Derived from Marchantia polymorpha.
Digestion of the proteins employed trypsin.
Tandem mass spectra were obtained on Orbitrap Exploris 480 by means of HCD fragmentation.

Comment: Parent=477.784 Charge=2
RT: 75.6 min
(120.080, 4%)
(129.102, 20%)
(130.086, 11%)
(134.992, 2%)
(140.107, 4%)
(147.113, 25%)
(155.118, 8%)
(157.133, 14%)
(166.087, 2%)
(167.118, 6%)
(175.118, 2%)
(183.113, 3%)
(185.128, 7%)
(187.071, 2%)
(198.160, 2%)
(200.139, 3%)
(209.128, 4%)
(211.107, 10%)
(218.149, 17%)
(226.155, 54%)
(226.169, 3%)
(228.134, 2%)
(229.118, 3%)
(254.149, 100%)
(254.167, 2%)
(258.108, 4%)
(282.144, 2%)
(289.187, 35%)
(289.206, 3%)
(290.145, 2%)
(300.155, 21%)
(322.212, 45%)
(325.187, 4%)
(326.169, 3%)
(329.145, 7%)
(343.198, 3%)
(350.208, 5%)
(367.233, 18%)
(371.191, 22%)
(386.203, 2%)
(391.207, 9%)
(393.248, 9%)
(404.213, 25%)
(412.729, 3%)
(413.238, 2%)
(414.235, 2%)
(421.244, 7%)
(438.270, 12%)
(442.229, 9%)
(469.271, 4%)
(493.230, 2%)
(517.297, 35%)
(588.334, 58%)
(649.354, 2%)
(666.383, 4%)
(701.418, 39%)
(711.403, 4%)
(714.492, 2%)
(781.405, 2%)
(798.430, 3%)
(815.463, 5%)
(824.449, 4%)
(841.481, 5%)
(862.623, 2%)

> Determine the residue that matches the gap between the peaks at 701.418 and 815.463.
That is a gap of 114.045, so it matches asparagine (N) (residue mass 114.043).

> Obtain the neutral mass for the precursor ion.
953.553 Da. Working: subtract the proton mass 1.00728 from the m/z, then multiply by 2.

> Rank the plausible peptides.
[+26.0157]-LNIAIDAAK
Certainty: 85%
Other possibilities: n/a

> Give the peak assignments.
y_1-H2O at 129.102, y_1-NH3 at 130.086, b_1 at 140.107, y_1 at 147.113, int. IA-CO at 157.133, int. IA at 185.128, int. DA at 187.071, y_2-H2O at 200.139, y_2 at 218.149, a_2 at 226.155, int. NI at 228.134, int. ID at 229.118, b_2 at 254.149, int. DAA at 258.108, y_3 at 289.187, int. AID at 300.155, b_3-NH3 at 350.208, b_3 at 367.233, int. AIDA at 371.191, y_4-H2O at 386.203, y_4 at 404.213, int. IAID at 413.238, b_4-NH3 at 421.244, b_4 at 438.270, precursor-NH3^2+ at 469.271, y_5 at 517.297, y_6 at 588.334, b_6-NH3 at 649.354, b_6 at 666.383, y_7 at 701.418, y_8-NH3 at 798.430, y_8 at 815.463

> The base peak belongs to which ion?
The annotation at m/z 254.149 is b_2, which stands for the first 2 residues (LN), charge 1+.